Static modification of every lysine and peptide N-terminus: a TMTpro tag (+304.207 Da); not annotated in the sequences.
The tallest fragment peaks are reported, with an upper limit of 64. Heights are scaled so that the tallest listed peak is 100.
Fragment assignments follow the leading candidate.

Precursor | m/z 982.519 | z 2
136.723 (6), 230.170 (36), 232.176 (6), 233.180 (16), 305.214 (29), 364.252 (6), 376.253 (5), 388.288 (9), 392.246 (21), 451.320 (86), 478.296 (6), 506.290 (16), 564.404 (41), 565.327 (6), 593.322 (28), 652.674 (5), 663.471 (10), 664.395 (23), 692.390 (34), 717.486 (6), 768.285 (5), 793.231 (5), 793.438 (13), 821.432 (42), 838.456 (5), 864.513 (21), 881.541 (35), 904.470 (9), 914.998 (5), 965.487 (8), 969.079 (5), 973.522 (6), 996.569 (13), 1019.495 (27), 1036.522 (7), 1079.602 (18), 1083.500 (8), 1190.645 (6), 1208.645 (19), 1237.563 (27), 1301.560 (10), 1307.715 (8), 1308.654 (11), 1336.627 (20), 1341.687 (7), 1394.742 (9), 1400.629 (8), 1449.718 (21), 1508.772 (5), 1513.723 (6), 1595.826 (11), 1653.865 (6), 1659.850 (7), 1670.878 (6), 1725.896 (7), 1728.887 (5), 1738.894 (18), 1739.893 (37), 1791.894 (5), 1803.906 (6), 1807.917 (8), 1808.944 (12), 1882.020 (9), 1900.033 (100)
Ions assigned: [(305.214, "tag ion"), (364.252, "a1"), (392.246, "b1"), (451.320, "y1"), (478.296, "a2"), (506.290, "b2"), (564.404, "y2"), (565.327, "a3"), (593.322, "b3"), (663.471, "y3"), (664.395, "a4"), (692.390, "b4"), (793.438, "a5"), (821.432, "b5"), (864.513, "y4-17"), (881.541, "y4"), (904.470, "b6-64"), (973.522, "prec-18^2"), (996.569, "y5"), (1019.495, "b7-64"), (1079.602, "y6-64"), (1083.500, "b7"), (1208.645, "y7-64"), (1237.563, "b8-64"), (1301.560, "b8"), (1307.715, "y8-64"), (1336.627, "b9-64"), (1394.742, "y9-64"), (1400.629, "b9"), (1449.718, "b10-64"), (1513.723, "b10")]
First choice: SNSVEM[Oxidation]DW[Dioxidation]VLK 90%
Modifications: oxidation on M6 and dioxidation on W8 | Molecular formula: C73[13C]14H140N16[15N]4O28S | Theoretical neutral mass: 1963.0218 Da | Matched intensity: 61% | From protein: Heterogeneous nuclear ribonucleoprotein H2 (Hnrnph2, P70333) | Taxon: Mus musculus | Neutral mass: 1963.023 Da | Order not shown by the fragments: none

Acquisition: Derived from Mus musculus. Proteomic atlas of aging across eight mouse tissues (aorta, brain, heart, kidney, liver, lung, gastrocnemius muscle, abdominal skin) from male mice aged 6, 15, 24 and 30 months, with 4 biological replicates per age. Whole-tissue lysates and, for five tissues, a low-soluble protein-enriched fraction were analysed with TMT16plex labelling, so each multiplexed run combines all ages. The sample: strain: C57BL/6J; genotype: wild type; mixed in run: ages 6, 15, 24 and 30 months. Digestion protease: trypsin. Instrument = Orbitrap Fusion Lumos.